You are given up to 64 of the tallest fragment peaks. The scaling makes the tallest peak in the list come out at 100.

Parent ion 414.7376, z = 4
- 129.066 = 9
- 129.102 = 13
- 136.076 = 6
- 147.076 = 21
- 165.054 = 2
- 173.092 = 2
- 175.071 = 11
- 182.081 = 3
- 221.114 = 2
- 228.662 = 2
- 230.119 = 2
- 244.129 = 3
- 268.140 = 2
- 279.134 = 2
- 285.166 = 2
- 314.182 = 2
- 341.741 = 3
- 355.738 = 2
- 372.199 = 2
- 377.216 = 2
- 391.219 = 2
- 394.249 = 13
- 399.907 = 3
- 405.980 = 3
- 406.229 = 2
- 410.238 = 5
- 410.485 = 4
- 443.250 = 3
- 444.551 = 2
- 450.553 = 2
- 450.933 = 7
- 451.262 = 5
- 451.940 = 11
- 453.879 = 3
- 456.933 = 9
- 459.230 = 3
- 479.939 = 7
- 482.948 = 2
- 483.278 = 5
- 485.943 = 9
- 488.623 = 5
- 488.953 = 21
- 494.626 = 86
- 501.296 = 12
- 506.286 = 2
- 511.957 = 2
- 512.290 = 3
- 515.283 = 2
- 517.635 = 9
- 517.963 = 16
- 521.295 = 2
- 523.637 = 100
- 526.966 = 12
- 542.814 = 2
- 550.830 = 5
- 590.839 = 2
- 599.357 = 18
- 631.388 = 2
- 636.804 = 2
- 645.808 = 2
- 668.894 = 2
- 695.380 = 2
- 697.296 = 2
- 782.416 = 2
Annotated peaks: 631.388 (y5) | 394.249 (y6(2+) +R) | 501.296 (y8(2+) +VD) | 550.830 (y9(2+) +V) | 599.357 (y10(2+) +P) | 399.907 (y10(3+)) | 451.940 (y11(3+) +R) | 494.626 (y12(3+) +Q) | 523.637 (y13(3+) +S) | 175.071 (b2 +SS) | 459.230 (b4 +QR) | 230.119 (b4(2+)) | 443.250 (y7-17(2+)) | 590.839 (y10-17(2+)) | 668.894 (y11-17(2+)) | 221.114 (b4-18(2+)) | 147.076 (a2) | 410.238 (parent-18(4+)) | 410.485 (parent-17(4+)) | 285.166 (internal QR) | 372.199 (internal SQR) | 695.380 (internal PVVDRQ)
Peptide: SSQRPVVDRQSRKL (confident, 99%)
Modifications: none
Chemical formula: C68H122N26O22
Precursor mass error: -0.8 ppm
Matched intensity: 61%
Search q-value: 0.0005
Neutral mass: 1654.921 Da

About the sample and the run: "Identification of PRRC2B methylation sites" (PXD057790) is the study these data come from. The sample material stems from Homo sapiens. Protein cleavage by chymotrypsin. MS instrument: Q Exactive | fragmentation: HCD.